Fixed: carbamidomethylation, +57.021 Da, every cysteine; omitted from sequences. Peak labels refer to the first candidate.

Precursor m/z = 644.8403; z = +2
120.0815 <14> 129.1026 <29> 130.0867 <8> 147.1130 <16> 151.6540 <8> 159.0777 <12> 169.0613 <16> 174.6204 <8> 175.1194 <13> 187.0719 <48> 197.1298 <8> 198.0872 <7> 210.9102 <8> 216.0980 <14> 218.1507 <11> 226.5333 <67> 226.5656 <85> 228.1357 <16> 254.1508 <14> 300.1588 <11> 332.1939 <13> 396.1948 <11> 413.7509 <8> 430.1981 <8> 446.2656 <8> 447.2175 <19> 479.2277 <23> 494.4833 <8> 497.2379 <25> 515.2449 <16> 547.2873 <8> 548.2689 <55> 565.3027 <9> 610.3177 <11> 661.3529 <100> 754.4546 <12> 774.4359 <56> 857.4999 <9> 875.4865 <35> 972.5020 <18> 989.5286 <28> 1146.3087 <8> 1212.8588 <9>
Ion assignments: 147.1130: y1+ +K; 218.1507: y2+ +A; 332.1939: y3+ +N; 447.2175: y4+ +D; 548.2689: y5+ +T; 661.3529: y6+ +L; 774.4359: y7+ +I; 875.4865: y8+ +T; 989.5286: y9+ +N; 187.0719: b2+ +EG; 300.1588: b3+ +L; 515.2449: b5+ +NT; 129.1026: y1-H2O+; 130.0867: y1-NH3+; 430.1981: y4-NH3+; 972.5020: y9-NH3+; 169.0613: b2-H2O+; 497.2379: b5-H2O+; 610.3177: b6-H2O+; 159.0777: a2+; 198.0872: int. NT-H2O; 216.0980: int. NT; 228.1357: int. LN
Sequence: EGLNTILTDNAK - secure
Mods: none | Elemental formula: C54H93N15O21 | Monoisotopic mass: 1287.6670 Da | Cleavages seen: 10 of 11 | Measured neutral mass: 1287.666 Da

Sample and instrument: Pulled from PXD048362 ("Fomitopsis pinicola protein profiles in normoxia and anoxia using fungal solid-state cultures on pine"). Species: Fomitopsis pinicola. The peptides come from proteins digested with trypsin. Note that the instrument was Orbitrap Exploris 480.